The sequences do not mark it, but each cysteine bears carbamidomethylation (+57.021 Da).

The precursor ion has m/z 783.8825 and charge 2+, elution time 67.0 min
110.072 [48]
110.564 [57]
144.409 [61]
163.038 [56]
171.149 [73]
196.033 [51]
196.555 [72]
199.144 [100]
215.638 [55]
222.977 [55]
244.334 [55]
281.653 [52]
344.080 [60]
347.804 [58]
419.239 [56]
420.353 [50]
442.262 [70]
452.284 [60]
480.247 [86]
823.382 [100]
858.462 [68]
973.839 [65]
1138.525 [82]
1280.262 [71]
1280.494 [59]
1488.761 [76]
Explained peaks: 171.149 a2, 199.144 b2, 480.247 y4, 823.382 y7, 858.462 y8-CH4SO, 1138.525 y10
Putative peptide: VVTESEVDDISM[Oxidation]VK
Confidence: 90%
Elemental formula: C65H111N15O27S
Bonds covered: 4 of 13
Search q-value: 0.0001
Protein's organism: Sparus aurata
Measured neutral mass: 1565.750 Da

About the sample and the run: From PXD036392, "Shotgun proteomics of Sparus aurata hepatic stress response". Organism: Sparus aurata. The sample: material: liver; trial: overcrowding; time: 54 days. Proteolysis was carried out with trypsin. Instrument = Q Exactive.